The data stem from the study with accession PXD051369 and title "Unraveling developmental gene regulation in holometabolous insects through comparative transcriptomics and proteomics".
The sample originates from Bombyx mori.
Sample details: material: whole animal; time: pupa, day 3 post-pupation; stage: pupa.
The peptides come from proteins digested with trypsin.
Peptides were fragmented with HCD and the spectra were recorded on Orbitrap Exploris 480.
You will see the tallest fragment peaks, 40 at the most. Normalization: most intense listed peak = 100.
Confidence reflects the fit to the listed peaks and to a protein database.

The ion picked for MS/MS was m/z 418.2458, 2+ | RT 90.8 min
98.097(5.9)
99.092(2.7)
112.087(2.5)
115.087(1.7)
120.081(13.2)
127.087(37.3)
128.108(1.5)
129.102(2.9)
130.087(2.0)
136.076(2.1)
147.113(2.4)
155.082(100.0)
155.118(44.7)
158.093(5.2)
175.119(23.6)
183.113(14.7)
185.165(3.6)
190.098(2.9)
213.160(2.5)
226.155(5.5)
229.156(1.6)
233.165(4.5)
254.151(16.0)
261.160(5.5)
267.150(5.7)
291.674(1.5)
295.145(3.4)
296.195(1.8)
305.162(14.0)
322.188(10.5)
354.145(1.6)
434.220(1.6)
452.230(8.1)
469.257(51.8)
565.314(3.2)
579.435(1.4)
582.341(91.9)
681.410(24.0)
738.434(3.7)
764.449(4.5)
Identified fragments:
ion	m/z
y(1)	175.119
y(2)	322.188
y(3)	469.257
y(4)	582.341
y(4)^2+	291.674
y(5)	681.410
y(6)	738.434
b(2)	155.082
b(3)	254.151
y(1)-17	158.093
y(2)-17	305.162
y(3)-17	452.230
y(4)-17	565.314
a(2)	127.087
a(3)	226.155
internal VI-28	185.165
internal VI	213.160
internal IF-28	233.165
internal IF	261.160
internal FF-28	267.150
internal FF	295.145
R-17 immonium	112.087
F immonium	120.081
Best hit: (+26)-AGVIFFR
How sure: 0.85
Modifications: an acetaldehyde adduct on the N-terminus
Precursor mass error: +2.2 ppm
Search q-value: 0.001
From protein: Serine hydroxymethyltransferase (692975, Q2F5L3)
Location: 248-254
Taxon: Bombyx mori
Observed mass: 834.477 Da
Residues the ladder does not order: none